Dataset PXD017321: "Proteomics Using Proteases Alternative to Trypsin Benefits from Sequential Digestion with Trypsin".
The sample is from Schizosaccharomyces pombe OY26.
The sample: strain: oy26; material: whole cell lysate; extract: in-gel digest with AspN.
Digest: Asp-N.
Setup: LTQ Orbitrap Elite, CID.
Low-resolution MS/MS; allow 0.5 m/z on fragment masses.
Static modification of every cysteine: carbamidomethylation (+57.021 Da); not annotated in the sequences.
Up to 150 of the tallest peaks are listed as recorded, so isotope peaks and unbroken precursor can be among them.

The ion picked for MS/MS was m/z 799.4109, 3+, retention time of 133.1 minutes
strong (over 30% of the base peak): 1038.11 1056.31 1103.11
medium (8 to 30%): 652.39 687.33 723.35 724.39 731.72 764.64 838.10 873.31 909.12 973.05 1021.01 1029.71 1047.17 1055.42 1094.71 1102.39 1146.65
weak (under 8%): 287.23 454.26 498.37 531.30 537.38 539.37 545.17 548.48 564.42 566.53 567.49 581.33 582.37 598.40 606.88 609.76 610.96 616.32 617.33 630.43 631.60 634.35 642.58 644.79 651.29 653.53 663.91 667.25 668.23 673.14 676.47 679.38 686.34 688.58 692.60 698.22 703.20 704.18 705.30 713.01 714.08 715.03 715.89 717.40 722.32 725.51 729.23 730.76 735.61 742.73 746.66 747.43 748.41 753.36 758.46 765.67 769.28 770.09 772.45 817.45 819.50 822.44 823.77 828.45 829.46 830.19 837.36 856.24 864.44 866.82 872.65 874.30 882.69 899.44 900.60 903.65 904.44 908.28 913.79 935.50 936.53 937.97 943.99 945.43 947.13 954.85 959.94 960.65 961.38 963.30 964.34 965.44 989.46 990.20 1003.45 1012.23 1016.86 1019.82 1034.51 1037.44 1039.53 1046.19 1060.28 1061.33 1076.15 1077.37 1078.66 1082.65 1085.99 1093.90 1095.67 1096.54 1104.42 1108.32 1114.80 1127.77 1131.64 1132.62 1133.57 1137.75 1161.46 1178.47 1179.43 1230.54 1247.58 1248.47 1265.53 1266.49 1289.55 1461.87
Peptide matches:
1) DGNPSTMNFLTSPVIVAAKIFSS, probability 0.99
PTMs: none; Elemental formula: C107H170N26O34S; Calculated monoisotopic mass: 2395.2093 Da; Precursor mass error: +0.6 ppm; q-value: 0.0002; Source protein: Aconitase-ribosomal protein bL21m fusion protein (aco2, Q9P7D4); Protein positions: 491-513; Species: Schizosaccharomyces pombe; Precursor neutral mass: 2395.211 Da; Order not fixed by the main ion series: D1-N3, P4-M7, N8-F9, P13-V14, K19-F21
Annotated peaks: y5 = 581.33, y5 13C = 582.37, y6 = 652.39, y6 13C = 653.53, b7 = 703.20, y7 = 723.35, y7 13C = 724.39, b14 2+ = 731.72, y8 = 822.44, b17 2+ = 873.31, y9 = 935.50, y9 13C = 936.53, b9 = 964.34, b9 13C = 965.44, y20 2+ = 1055.42, b10 = 1077.37, b21 2+ = 1102.39, y11 = 1131.64, b11 = 1178.47, b12 = 1265.53, b12 13C = 1266.49